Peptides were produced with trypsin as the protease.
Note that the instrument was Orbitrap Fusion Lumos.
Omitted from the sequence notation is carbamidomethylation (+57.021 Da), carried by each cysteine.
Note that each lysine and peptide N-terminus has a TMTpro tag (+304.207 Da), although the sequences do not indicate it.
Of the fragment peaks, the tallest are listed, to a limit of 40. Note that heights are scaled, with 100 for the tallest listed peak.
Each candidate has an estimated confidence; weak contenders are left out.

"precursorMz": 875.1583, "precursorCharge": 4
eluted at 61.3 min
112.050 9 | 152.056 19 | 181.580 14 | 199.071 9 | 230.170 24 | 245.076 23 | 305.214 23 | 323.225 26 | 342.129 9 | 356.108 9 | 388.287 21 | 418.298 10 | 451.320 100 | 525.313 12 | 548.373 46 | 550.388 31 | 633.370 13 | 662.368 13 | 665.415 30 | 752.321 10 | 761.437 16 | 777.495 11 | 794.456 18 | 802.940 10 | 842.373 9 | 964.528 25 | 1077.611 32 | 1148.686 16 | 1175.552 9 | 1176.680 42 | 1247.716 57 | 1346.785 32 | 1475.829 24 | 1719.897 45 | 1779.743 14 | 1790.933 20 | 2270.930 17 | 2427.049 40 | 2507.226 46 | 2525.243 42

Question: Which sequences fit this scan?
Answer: HISGQHLVAVEEDAES(ph)EDEDEEDVK
ID confidence: confident, 98%

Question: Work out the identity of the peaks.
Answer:
245.076 → internal ED
305.214 → whole tag
451.320 → y1
550.388 → y2
665.415 → y3
794.456 → y4
802.940 → b12 2+
964.528 → b6
1077.611 → b7
1148.686 → a8
1176.680 → b8
1247.716 → b9
1346.785 → b10
1475.829 → b11
1719.897 → b13
1790.933 → b14

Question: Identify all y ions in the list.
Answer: y1, y2, y3 and y4.

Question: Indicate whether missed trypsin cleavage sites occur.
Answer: None.